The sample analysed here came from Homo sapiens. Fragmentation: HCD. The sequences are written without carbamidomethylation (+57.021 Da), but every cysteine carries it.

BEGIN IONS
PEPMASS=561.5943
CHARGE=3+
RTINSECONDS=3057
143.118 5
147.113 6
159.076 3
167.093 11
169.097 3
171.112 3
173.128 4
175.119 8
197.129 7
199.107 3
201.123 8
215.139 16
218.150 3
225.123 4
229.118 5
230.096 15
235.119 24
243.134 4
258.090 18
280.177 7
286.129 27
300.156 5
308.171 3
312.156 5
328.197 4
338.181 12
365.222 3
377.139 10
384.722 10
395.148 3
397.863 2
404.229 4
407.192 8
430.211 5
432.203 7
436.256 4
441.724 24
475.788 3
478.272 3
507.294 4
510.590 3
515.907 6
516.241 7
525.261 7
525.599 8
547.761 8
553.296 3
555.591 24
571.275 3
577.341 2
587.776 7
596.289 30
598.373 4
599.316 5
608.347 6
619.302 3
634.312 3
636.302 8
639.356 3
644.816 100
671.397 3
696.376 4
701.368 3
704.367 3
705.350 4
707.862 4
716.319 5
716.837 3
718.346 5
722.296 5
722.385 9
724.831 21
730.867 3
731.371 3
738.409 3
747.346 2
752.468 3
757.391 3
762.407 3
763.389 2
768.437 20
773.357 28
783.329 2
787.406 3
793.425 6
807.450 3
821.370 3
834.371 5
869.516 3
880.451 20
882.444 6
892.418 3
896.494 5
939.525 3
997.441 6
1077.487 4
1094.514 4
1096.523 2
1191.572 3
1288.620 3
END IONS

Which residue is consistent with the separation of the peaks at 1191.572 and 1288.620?
gap=97.048; residue=proline (P); residue mass=97.053

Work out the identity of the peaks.
y1 (175.119) | internal-PC-28 (230.096) | b2 (235.119) | internal-PC (258.090) | b5-18^2 (286.129) | b3-18 (377.139) | b3 (395.148) | internal-PPPD (407.192) | y10^3 (430.211) | y3 (432.203) | y6^2 (441.724) | y12^3 (515.907) | y12^3 isotope (516.241) | y8^2 (547.761) | p-18^3 (555.591) | y4-17 (571.275) | y9-17^2 (587.776) | y9^2 (596.289) | y10-17^2 (636.302) | y10^2 (644.816) | y11-17^2 (716.319) | y5-17 (718.346) | y11^2 (724.831) | y12^2 (773.357) | b7-18 (783.329) | y6 (882.444) | y8-17 (1077.487) | y8 (1094.514) | y9 (1191.572) | y10 (1288.620)

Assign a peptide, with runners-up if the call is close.
HPCPPPDFFRPCR (0.99)